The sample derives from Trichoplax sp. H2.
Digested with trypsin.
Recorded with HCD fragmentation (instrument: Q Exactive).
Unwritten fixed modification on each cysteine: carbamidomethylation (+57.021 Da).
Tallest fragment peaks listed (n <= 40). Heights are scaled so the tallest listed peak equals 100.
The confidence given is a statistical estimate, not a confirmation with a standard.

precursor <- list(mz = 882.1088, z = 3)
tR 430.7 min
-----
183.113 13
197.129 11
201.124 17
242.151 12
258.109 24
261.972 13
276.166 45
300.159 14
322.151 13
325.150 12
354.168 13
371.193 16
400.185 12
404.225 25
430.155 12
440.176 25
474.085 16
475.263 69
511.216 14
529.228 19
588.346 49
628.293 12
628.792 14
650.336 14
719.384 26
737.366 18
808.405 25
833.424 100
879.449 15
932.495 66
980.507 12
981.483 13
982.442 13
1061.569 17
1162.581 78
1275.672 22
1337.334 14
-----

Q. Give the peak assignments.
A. a2+ (201.124), int. IQ (242.151), int. QE (258.109), y2+ (276.166), b3-H2O+ (325.150), int. EIQ (371.193), int. VNDA (400.185), y3+ (404.225), b4-H2O+ (440.176), y4+ (475.263), b5-H2O+ (511.216), b5+ (529.228), y5+ (588.346), b6+ (628.293), y6+ (719.384), y7+ (833.424), y8+ (932.495), b9-NH3+ (982.442), y10+ (1162.581), y11+ (1275.672)

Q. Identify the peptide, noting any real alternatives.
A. EVNDAVEEIQEIITEVNMLAQTR, probability 99%

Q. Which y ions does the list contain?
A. y2, y3, y4, y5, y6, y7, y8, y10 and y11.